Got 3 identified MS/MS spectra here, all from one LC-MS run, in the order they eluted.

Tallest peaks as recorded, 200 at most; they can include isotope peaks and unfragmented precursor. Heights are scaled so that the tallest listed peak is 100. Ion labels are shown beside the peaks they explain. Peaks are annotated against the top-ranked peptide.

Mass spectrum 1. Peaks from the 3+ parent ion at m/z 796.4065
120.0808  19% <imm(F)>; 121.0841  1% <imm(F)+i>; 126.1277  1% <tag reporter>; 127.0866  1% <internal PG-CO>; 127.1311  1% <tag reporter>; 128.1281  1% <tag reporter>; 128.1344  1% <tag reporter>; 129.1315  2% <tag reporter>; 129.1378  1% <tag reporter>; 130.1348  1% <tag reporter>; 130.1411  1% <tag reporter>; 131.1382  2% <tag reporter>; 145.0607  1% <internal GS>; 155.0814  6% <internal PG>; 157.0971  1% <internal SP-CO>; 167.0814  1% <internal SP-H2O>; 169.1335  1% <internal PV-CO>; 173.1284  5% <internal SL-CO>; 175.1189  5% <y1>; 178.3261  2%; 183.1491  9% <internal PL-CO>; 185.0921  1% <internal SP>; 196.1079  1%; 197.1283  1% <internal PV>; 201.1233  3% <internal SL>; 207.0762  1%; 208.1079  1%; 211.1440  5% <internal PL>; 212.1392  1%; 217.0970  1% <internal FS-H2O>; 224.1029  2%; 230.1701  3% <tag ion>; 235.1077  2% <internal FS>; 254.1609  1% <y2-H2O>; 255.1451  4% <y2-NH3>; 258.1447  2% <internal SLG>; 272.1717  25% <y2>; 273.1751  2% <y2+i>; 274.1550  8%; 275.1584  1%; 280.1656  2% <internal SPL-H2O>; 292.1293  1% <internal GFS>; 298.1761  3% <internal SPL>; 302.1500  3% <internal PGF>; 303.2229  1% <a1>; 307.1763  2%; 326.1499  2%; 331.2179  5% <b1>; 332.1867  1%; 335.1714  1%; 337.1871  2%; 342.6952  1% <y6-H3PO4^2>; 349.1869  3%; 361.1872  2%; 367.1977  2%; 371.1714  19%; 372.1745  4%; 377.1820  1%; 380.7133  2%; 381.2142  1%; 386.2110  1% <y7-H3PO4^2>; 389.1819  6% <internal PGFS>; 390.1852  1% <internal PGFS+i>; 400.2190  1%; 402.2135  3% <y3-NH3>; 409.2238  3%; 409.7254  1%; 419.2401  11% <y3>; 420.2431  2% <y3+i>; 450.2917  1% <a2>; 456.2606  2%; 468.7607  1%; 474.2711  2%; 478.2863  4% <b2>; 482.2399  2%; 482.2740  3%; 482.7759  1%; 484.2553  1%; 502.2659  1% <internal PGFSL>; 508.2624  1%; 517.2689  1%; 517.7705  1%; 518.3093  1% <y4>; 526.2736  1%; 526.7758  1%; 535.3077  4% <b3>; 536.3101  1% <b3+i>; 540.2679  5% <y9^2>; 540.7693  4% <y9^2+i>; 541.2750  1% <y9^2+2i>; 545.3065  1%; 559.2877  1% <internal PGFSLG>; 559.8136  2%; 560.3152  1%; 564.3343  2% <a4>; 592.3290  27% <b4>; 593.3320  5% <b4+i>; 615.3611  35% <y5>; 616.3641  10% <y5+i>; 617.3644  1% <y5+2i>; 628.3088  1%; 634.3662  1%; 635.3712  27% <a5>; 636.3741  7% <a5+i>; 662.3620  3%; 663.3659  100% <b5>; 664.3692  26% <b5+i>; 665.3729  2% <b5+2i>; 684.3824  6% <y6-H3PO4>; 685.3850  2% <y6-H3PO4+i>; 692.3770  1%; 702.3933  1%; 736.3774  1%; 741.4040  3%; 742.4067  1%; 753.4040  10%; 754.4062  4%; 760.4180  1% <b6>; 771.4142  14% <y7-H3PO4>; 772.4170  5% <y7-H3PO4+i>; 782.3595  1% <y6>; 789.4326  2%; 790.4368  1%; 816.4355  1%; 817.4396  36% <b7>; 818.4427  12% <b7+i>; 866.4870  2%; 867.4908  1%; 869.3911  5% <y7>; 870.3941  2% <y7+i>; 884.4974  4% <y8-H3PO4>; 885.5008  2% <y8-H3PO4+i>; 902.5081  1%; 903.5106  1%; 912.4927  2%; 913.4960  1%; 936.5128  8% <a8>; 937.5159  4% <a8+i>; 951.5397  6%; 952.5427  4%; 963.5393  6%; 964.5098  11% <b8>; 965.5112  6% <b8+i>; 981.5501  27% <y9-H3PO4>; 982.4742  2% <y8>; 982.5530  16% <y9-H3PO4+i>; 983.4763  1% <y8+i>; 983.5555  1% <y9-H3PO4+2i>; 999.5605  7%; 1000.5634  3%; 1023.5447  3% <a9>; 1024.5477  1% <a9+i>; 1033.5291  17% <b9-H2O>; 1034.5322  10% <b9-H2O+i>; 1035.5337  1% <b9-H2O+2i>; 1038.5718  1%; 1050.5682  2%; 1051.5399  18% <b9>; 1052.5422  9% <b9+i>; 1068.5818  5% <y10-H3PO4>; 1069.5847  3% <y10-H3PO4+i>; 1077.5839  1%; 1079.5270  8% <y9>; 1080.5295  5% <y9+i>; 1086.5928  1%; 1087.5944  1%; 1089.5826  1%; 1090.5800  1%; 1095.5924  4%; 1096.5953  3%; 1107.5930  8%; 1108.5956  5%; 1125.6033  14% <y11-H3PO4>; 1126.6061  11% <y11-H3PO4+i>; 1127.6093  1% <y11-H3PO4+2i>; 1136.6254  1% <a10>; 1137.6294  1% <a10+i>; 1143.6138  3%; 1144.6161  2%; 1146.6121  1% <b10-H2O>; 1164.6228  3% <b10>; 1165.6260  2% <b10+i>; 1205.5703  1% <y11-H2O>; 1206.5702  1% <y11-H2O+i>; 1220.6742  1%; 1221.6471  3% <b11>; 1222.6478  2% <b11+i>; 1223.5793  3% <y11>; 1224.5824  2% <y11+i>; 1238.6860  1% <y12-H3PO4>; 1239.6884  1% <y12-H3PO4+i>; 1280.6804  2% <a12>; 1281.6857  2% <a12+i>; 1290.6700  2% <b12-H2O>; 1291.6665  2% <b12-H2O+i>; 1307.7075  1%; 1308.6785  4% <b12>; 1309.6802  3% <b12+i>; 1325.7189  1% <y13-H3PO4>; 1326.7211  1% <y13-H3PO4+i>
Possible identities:
1. [TMT6plex]-TFGGAPGFSLGSPLSS[Phospho]PVFPR, probability 98%

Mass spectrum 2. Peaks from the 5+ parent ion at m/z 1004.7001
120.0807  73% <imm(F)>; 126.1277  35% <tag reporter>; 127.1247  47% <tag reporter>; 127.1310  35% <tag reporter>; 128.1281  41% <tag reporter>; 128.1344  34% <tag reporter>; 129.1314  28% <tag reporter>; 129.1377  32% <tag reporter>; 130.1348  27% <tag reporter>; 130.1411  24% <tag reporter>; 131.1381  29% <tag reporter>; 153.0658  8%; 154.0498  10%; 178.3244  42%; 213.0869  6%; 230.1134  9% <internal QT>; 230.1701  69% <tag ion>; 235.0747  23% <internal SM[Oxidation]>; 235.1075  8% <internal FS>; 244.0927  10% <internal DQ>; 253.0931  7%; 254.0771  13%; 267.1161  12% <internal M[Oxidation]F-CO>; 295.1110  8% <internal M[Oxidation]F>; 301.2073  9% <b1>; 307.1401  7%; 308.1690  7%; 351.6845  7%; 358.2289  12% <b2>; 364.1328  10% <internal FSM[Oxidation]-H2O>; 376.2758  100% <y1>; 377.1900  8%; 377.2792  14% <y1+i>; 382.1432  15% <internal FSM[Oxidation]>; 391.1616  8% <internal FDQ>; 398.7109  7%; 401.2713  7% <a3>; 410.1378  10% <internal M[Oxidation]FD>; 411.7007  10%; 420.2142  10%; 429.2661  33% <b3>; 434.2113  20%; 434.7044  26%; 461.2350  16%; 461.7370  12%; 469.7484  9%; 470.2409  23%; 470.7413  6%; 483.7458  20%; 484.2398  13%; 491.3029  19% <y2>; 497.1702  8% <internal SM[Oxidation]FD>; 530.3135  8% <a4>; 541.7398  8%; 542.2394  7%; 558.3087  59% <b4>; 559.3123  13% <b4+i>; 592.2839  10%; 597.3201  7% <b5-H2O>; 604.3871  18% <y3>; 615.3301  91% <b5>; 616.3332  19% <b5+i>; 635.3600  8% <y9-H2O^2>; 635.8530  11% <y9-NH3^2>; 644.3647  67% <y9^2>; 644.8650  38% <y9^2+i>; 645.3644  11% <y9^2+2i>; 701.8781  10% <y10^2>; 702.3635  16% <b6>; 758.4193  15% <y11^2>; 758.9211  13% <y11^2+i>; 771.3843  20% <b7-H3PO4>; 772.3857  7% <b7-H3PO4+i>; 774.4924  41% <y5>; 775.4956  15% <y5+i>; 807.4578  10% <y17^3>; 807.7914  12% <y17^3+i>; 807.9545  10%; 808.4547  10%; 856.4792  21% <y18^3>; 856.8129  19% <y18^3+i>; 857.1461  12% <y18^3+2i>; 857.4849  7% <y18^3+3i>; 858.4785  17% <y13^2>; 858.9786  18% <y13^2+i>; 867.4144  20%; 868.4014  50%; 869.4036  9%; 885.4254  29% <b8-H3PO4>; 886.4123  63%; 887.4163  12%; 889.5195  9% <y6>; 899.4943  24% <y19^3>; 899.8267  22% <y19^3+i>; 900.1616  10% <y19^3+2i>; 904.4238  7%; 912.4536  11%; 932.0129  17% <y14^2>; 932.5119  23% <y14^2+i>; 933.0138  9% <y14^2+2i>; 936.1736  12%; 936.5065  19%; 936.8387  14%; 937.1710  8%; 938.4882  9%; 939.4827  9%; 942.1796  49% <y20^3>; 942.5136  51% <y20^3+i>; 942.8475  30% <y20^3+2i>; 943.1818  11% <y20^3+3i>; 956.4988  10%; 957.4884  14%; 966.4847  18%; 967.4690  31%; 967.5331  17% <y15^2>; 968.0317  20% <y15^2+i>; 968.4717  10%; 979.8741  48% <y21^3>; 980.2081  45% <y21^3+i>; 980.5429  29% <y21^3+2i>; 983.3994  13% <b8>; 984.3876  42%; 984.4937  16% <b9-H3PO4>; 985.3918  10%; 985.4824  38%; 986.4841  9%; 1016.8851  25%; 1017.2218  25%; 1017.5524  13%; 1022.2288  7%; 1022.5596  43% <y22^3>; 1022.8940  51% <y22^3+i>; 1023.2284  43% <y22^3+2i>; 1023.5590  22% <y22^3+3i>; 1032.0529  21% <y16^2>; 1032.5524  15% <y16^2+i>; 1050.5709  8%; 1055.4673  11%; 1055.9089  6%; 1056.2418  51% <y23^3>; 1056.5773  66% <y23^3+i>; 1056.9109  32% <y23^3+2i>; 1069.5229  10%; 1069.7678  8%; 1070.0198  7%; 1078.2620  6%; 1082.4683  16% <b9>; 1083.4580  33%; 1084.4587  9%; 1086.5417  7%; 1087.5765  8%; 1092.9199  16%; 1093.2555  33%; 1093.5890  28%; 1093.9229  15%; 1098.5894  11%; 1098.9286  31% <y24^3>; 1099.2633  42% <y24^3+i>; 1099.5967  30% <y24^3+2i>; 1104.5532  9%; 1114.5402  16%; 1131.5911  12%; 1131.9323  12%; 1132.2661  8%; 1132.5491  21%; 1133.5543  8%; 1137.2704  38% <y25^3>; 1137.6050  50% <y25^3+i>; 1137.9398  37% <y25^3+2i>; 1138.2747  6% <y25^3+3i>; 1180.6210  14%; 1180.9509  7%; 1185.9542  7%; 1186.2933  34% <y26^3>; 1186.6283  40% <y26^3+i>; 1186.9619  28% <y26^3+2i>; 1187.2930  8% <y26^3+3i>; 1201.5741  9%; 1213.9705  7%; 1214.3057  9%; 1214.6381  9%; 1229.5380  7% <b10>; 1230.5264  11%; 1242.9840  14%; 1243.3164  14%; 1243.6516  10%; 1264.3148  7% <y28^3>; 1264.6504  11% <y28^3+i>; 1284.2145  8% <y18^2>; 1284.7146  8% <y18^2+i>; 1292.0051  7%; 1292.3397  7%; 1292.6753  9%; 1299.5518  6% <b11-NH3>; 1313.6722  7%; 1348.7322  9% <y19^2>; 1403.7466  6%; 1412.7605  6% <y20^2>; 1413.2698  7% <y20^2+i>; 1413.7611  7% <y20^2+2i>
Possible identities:
1. [TMT6plex]-AGAEGSS[Phospho]NVFSM[Oxidation]FDQTQIQEFK[TMT6plex]EAFTVIDQNRDGIIDK[TMT6plex], probability 90%
2. [TMT6plex]-AGAEGS[Phospho]SNVFSM[Oxidation]FDQTQIQEFK[TMT6plex]EAFTVIDQNRDGIIDK[TMT6plex], probability 5%

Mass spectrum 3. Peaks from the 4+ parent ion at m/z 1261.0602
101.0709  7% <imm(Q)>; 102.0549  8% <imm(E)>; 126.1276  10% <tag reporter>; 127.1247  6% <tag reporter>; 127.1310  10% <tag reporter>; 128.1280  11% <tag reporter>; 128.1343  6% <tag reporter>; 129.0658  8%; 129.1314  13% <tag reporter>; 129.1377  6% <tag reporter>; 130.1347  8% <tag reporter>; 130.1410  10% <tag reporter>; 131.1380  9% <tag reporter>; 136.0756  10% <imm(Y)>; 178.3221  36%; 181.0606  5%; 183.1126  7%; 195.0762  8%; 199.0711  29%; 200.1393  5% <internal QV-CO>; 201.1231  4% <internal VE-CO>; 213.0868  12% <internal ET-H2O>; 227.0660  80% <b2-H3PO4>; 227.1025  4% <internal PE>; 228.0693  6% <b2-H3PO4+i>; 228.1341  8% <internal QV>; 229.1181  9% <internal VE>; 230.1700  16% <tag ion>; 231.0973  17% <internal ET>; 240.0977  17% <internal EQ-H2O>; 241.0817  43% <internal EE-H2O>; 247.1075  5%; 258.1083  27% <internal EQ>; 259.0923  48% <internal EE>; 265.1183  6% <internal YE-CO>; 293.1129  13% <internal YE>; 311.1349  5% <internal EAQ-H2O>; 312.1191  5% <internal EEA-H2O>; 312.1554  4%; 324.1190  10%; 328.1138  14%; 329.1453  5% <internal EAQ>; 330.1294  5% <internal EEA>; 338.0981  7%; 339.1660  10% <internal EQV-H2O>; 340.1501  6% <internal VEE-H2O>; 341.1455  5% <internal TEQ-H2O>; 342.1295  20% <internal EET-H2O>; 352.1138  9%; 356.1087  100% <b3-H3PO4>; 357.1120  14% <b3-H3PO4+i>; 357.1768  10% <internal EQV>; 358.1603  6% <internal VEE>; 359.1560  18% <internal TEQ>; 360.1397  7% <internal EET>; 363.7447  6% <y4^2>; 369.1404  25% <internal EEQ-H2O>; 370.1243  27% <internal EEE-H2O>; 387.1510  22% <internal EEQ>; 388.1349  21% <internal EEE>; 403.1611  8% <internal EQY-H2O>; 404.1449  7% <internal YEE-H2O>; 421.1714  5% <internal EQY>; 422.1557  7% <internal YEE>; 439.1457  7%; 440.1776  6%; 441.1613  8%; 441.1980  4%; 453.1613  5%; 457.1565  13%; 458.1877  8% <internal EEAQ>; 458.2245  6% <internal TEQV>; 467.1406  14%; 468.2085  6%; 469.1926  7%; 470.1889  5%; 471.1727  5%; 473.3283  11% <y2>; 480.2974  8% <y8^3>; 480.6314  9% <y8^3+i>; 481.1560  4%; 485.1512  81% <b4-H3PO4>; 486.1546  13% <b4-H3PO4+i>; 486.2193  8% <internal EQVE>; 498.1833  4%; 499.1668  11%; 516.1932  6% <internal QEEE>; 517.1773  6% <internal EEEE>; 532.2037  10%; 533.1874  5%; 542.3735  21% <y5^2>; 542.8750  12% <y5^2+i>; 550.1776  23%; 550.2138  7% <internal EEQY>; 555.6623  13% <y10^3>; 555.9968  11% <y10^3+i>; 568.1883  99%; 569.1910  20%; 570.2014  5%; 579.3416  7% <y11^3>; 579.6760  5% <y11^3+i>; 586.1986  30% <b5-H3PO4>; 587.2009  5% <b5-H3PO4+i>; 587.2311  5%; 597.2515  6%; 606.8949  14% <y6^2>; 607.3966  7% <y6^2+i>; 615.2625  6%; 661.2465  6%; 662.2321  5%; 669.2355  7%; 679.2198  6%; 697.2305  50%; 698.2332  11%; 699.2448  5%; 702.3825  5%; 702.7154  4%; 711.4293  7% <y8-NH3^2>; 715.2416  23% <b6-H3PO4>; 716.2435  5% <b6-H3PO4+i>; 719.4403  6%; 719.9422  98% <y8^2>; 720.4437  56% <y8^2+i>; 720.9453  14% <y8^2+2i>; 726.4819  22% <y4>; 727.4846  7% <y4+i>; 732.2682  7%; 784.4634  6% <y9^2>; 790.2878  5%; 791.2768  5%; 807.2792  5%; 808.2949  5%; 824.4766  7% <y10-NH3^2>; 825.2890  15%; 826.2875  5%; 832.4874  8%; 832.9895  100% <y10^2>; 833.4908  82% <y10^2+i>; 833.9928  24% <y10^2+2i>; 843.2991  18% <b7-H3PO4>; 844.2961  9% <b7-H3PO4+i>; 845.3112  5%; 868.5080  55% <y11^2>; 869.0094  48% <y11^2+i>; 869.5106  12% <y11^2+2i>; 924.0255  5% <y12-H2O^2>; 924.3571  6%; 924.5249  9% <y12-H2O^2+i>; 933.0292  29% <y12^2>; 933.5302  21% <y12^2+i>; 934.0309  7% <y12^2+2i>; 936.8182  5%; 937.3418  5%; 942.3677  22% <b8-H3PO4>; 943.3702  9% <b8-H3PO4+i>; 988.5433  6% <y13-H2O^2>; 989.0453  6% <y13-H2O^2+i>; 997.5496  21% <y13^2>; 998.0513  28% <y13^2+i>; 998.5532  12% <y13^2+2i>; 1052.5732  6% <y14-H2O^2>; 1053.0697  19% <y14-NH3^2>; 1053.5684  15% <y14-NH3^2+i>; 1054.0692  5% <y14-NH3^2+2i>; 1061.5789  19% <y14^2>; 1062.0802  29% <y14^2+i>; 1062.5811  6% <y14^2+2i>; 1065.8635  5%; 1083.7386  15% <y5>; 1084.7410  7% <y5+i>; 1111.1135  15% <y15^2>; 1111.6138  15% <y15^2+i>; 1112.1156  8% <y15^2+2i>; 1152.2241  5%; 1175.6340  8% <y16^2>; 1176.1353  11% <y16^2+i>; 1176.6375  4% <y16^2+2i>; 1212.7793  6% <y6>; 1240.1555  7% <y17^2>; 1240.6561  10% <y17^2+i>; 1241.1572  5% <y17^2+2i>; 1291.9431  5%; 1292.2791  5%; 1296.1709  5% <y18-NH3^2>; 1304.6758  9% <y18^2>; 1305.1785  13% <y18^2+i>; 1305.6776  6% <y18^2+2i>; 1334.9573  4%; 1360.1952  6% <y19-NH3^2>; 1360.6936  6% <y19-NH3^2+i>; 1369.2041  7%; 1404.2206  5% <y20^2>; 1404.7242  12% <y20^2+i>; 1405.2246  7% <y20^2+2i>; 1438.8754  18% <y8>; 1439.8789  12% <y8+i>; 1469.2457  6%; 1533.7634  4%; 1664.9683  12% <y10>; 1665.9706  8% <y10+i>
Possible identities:
1. [Acetyl]-S[Phospho]DEETEQVEEQYEEEEEAQEEEVQEEAPEPEEK[TMT6plex]PRPK[TMT6plex], probability 99%

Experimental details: The material is from Mus musculus. Conditions of this sample: strain: C57BL/6J; material: quadriceps muscle; extract: TiO2 phosphopeptide enrichment (acetyl-lysine flow-through); sex: male; mixed groups: young, aged, aged + Corylin, pooled reference. Protease: trypsin. Data acquired on Orbitrap Fusion Lumos.